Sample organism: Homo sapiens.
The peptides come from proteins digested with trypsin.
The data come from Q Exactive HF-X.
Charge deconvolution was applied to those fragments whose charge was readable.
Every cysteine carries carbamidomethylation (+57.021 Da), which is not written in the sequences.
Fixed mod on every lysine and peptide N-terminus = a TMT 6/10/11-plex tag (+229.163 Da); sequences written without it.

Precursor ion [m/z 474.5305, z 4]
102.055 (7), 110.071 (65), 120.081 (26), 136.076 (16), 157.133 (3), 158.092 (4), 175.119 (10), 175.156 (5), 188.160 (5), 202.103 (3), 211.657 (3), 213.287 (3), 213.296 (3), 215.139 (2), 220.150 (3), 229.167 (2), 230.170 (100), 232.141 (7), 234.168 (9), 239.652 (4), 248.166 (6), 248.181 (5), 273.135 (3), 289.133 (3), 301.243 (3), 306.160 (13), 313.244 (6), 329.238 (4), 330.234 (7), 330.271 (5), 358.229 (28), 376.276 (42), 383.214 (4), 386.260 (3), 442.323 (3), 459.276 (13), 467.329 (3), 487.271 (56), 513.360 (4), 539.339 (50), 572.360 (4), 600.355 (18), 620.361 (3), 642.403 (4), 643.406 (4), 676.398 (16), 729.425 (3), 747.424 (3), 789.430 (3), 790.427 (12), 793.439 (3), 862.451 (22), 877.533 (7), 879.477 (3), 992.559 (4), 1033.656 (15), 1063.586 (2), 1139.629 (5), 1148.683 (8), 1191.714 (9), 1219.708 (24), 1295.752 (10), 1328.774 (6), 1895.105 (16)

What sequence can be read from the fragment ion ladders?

Neutral mass 1894.093 Da (precursor m/z 474.5305, 4+).

y ions, from the C-terminus, starting at water plus a proton (19.018):
y1 376.276: +357.258 = K(+229.16)
y2 539.339: +163.063 = Y
y3 676.398: +137.059 = H
y4 1033.656: +357.258 = K(+229.16)
y5 1148.683: +115.027 = D
y6 1295.752: +147.069 = F
Step from the last y ion to MH+: 599.35 = residues left unassigned

For the b series, read from the N-terminus and start from a proton (1.007):
b1 358.229: +357.222 = Q with the terminal +229.16
b2 487.271: +129.042 = E
b3 600.355: +113.084 = L/I
b4 747.424: +147.069 = F
b5 862.451: +115.027 = D
b6 1219.708: +357.257 = K(+229.16)
Last b ion to MH+ minus water: 657.38 = residues left unassigned

The peptide that matches is QEIFDKHYK, with a calculated mass of 1894.092 Da. Caveat: nothing in these steps tells L from I.

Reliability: 0.99
Annotation: 376.276 -> y1; 539.339 -> y2; 676.398 -> y3; 1033.656 -> y4; 1148.683 -> y5; 1295.752 -> y6; 358.229 -> b1; 487.271 -> b2; 600.355 -> b3; 747.424 -> b4; 862.451 -> b5; 1219.708 -> b6; 330.234 -> a1; 459.276 -> a2; 572.360 -> a3; 1191.714 -> a6; 1895.105 -> p; 620.361 -> internal FDK; 102.055 -> imm E; 110.071 -> imm H; 120.081 -> imm F; 136.076 -> imm Y; 230.170 -> intact tag